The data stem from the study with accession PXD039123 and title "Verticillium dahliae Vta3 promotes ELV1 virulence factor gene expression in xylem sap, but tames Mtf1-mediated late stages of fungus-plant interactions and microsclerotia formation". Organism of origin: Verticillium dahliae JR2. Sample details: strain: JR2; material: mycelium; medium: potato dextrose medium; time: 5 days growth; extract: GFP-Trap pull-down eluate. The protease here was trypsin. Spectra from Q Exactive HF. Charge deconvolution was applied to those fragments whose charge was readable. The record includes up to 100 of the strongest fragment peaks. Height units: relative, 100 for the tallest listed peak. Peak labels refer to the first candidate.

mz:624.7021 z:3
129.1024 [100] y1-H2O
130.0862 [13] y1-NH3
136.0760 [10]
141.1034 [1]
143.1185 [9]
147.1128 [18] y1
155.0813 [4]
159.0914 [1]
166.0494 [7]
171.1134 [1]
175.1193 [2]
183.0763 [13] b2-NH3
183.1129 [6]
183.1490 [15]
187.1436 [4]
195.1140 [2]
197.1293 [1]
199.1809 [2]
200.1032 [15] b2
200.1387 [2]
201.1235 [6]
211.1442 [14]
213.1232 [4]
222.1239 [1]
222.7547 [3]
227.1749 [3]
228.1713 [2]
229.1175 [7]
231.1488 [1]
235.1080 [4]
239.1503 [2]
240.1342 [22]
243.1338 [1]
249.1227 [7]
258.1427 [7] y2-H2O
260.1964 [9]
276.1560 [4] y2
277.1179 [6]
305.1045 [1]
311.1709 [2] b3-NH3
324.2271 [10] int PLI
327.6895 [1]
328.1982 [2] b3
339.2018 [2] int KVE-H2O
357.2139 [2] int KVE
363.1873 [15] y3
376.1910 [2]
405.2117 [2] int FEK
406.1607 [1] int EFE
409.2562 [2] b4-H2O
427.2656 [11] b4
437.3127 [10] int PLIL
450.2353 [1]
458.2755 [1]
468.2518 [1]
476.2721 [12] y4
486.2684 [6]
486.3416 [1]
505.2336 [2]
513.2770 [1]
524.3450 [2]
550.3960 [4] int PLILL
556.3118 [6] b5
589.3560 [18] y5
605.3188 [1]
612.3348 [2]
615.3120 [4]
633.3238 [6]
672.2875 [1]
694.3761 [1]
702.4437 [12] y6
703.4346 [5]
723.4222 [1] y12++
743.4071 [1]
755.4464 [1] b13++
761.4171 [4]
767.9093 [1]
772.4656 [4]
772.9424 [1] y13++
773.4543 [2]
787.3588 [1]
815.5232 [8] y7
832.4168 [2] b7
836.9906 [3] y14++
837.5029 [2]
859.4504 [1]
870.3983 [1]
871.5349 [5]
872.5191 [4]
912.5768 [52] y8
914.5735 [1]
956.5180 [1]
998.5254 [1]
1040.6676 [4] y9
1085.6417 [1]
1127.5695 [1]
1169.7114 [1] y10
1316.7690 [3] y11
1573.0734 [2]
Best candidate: AQKVEFEKPLILLSEK
Est. probability: 99%
Alternative assignments: none
Molecular formula: C87H146N20O25
Intensity explained: 60%
Bonds covered: 14 of 15
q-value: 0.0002
Precursor neutral mass: 1871.084 Da